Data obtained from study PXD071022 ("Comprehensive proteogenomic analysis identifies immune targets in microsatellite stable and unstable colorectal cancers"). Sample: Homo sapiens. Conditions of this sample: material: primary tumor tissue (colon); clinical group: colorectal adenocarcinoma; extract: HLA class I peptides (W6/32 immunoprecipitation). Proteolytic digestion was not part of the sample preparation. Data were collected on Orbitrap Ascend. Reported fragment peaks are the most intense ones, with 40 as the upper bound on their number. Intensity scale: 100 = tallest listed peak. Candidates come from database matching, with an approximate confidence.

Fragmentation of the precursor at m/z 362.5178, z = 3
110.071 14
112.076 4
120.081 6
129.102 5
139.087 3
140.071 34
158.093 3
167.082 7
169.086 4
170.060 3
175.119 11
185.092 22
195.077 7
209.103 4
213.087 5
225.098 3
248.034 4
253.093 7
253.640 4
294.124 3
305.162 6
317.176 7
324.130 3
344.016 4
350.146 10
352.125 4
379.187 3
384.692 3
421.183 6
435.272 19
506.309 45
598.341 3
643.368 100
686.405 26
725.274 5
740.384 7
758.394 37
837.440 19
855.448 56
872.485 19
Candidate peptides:
- ETPDHAIFR: 99%
PTMs: none
Elemental formula: C48H72N14O15
Share of listed intensity explained: 67%
Cleavages seen: 6 of 8
Protein match: Adipocyte enhancer-binding protein 1 (AEBP1, Q8IUX7)
Location: 805-813
Neutral mass: 1084.532 Da
Order not fixed by the main ion series: E1-T2, I7-F8
Assignments: y1 (175.119) | y3 (435.272) | y4 (506.309) | y5 (643.368) | y6 (758.394) | y7 (855.448) | y1-NH3 (158.093) | y2-NH3 (305.162) | y6-H2O (740.384) | y7-H2O (837.440) | b2-H2O (213.087) | internal HA (209.103) | internal DH-CO (225.098) | internal DH (253.093) | internal DHA (324.130) | internal PDH (350.146) | internal PDHA (421.183) | imm. H (110.071) | imm. F (120.081)